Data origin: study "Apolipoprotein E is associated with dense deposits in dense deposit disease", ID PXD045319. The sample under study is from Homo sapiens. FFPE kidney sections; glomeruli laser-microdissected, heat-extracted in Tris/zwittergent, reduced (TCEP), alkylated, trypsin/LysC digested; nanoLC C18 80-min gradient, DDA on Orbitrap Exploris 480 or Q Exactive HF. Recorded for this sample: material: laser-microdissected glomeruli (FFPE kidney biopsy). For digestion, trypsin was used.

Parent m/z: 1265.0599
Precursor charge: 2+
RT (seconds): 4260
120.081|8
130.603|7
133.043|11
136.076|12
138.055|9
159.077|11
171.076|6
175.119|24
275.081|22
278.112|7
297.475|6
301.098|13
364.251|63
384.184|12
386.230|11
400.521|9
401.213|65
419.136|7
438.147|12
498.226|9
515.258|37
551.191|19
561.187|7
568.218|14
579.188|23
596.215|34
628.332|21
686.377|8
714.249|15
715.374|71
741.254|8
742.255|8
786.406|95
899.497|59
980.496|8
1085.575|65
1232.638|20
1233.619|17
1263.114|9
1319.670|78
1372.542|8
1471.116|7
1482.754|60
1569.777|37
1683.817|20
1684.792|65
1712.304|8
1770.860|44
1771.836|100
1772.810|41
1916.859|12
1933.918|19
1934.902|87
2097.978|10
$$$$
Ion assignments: 120.081 imm F; 133.043 imm C(cam); 136.076 imm Y; 159.077 b2; 175.119 y1; 275.081 C(cam)N internal; 278.112 NY internal; 301.098 b3-H2O; 384.184 y3-NH3; 401.213 y3; 438.147 C(cam)NY internal; 498.226 y4-NH3; 515.258 y4; 568.218 a5; 579.188 b5-NH3; 596.215 b5; 628.332 y5; 715.374 y6; 741.254 b6-H2O; 742.255 b6-NH3; 786.406 y7; 899.497 y8; 1085.575 y9; 1232.638 y10; 1319.670 y11; 1482.754 y12; 1569.777 y13; 1683.817 y14; 1770.860 y15; 1916.859 y16-NH3; 1933.918 y16
Best hit: GTC(cam)NYYSNSYSFWLASLNPER - 99%
PTMs: carbamidomethylation on C3
Elemental formula: C113H157N29O36S
Mass error: -0.6 ppm
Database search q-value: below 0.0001
Taxon: Homo sapiens
Neutral mass: 2528.105 Da